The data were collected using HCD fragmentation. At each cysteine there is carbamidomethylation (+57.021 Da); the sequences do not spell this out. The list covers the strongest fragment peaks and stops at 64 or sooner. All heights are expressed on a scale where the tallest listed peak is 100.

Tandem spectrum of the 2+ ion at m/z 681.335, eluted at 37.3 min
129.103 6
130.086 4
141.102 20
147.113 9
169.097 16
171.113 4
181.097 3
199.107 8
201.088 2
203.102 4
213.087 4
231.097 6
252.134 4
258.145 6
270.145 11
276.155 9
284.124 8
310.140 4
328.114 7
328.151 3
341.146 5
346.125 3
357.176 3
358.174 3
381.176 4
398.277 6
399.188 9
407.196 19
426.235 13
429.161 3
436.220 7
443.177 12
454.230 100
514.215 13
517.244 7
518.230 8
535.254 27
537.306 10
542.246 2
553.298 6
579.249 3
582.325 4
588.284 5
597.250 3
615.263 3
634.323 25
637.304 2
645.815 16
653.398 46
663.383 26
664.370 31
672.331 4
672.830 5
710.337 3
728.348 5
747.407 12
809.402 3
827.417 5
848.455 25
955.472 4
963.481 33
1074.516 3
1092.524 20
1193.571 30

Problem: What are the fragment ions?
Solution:
y1 +K: 147.113
y2 +E: 276.155
y3 +M: 407.196
y4 +Q: 535.254
y5 +V: 634.323
y6 +L: 747.407
y7 +T: 848.455
y8 +D: 963.481
y9 +E: 1092.524
y10 +T: 1193.571
y11^2 +P: 645.815
b2 +AP: 169.097
b3 +T: 270.145
b4 +E: 399.188
b5 +D: 514.215
b6 +T: 615.263
b7 +L: 728.348
b8 +V: 827.417
b9 +Q: 955.472
y1-H2O: 129.103
y1-NH3: 130.086
y2-H2O: 258.145
y4-H2O: 517.244
y4-NH3: 518.230
y9-H2O: 1074.516
y10-H2O^2: 588.284
y11-NH3^2: 637.304
b3-H2O: 252.134
b4-H2O: 381.176
b6-H2O: 597.250
b7-H2O: 710.337
b8-H2O: 809.402
a2: 141.102
precursor-H2O^2: 672.331
int. PT-CO: 171.113
int. PT-H2O: 181.097
int. PT: 199.107
int. TE-CO: 203.102
int. TE-H2O: 213.087
int. TE: 231.097
int. PTE-H2O: 310.140
int. TED-H2O: 328.114
int. PTE: 328.151
int. TED: 346.125
int. PTED: 443.177
precursor-H2O^2 13C: 672.830

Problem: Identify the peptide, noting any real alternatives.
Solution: APTEDTLVQMEK (confidence 99%)